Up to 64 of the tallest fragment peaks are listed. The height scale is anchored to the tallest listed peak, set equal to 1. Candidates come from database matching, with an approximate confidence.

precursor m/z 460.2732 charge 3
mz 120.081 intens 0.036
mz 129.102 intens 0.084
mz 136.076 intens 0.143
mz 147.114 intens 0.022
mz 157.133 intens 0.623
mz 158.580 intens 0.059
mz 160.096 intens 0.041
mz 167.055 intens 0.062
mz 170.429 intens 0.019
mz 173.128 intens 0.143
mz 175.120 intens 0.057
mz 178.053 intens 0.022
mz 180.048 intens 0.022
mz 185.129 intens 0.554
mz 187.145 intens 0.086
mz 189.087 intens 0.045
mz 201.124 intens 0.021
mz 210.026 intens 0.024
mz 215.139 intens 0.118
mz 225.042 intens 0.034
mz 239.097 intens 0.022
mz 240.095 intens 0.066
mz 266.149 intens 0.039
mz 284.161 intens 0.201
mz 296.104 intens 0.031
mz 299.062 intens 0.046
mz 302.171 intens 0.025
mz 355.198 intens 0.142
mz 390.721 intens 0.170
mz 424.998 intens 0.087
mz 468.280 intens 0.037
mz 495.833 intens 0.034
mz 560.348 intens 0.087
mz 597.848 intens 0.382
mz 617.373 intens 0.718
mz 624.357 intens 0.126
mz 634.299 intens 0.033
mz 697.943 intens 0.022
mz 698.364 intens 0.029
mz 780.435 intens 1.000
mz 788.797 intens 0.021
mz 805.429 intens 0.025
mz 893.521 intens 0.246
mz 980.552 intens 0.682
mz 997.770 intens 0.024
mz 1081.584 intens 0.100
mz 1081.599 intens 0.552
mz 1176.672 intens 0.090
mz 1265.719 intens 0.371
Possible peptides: {"IALTSIYGVGKTR": "firm, 99%"}
Chemical formula: C62H107N17O18; Mass error: -0.2 ppm; Backbone bonds with an ion: 9 of 12; Protein match: Small ribosomal subunit protein uS13 (rpsM, P0A7T1); Position in protein: 17-29; Species: Escherichia coli; Observed mass: 1377.798 Da; Stretches of unproven order: V9-T12
Peak labels: immonium Y at 136.076 | a(2)+ at 157.133 | SI-CO internal at 173.128 | y(1)+ at 175.120 | b(2)+ at 185.129 | LT-CO internal at 187.145 | TS internal at 189.087 | SI internal at 201.124 | LT internal at 215.139 | LTS-H2O internal at 284.161 | LTS internal at 302.171 | y(7)++ at 390.721 | b(5)-H2O+ at 468.280 | y(5)+ at 560.348 | y(11)++ at 597.848 | y(6)+ at 617.373 | y(12)-H2O++ at 624.357 | y(7)+ at 780.435 | y(8)+ at 893.521 | y(9)+ at 980.552 | y(10)+ at 1081.599 | y(11)-H2O+ at 1176.672 | y(12)+ at 1265.719

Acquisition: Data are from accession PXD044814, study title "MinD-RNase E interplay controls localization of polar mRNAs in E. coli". Biological source: Escherichia coli. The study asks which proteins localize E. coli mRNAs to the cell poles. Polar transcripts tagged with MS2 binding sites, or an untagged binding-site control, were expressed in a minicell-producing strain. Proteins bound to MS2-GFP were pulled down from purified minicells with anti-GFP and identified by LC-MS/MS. The proteins were cleaved with trypsin. The measurements were made on Q Exactive Plus. Processing: isotope clusters collapsed and converted to charge 1; other peaks left as measured.